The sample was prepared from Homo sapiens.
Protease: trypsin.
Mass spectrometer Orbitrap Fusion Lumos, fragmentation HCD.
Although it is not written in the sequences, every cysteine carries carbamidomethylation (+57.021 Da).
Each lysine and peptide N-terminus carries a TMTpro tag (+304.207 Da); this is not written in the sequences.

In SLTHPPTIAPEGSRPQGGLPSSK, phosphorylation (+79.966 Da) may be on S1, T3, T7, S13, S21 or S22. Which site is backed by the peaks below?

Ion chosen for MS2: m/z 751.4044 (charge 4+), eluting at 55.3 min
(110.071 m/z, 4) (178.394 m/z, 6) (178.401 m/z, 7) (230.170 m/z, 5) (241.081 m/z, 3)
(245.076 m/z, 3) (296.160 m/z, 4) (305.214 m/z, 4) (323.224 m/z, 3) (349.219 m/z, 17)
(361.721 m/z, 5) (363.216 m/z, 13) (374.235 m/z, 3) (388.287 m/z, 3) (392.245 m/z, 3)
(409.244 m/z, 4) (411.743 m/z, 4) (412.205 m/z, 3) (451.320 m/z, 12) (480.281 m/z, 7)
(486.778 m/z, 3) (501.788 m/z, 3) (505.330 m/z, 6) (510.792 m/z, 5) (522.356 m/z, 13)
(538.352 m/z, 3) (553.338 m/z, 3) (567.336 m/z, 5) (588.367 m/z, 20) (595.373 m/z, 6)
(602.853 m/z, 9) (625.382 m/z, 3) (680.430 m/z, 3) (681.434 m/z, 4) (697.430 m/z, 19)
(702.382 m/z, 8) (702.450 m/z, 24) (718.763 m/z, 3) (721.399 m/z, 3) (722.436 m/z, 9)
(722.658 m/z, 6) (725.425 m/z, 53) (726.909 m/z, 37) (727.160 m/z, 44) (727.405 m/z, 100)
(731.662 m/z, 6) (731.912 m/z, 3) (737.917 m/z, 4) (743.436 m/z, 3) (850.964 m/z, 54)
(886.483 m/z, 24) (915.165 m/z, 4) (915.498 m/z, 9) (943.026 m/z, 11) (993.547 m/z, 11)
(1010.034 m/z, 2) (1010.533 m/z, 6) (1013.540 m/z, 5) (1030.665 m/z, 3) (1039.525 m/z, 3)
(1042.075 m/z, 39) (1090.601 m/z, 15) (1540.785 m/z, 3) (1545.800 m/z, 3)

Judged by b_1 at 392.245 and b_2 at 505.330, the fit is to T3 and not to S1. With the modification on T3 there is a fit to y_19^3 at 727.405, y_18^2 at 1042.075 and y_19^2 at 1090.601; with it on T7 there is not. Agreement with y_19^3 at 727.405, y_14^2 at 850.964 and y_18^2 at 1042.075 is found for T3 but not for S13. The modification sits at T3, so the peptide is SLT[Phospho]HPPTIAPEGSRPQGGLPSSK.

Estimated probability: 0.98
Ions assigned: y_1 at 451.320, y_2 at 538.352, y_3 at 625.382, y_4 at 722.436, y_4^2 at 361.721, y_12^2 at 737.917, y_14^2 at 850.964, y_15^2 at 886.483, y_16^2 at 943.026, y_17^2 at 993.547, y_18^2 at 1042.075, y_19^2 at 1090.601, y_19^3 at 727.405, b_1 at 392.245, b_2 at 505.330, b_4^2 at 412.205, b_3-H3PO4 at 588.367, b_4-H3PO4 at 725.425, b_4-H3PO4^2 at 363.216, b_5-H3PO4^2 at 411.743, b_7-H3PO4^2 at 510.792, b_8-H3PO4^2 at 567.336, b_9-H3PO4^2 at 602.853, p-H3PO4^4 at 726.909, int PPT at 296.160, int PPTI at 409.244, int PPTIA at 480.281, immonium H at 110.071, tag ion at 305.214, p-H3PO4^4 13C at 727.160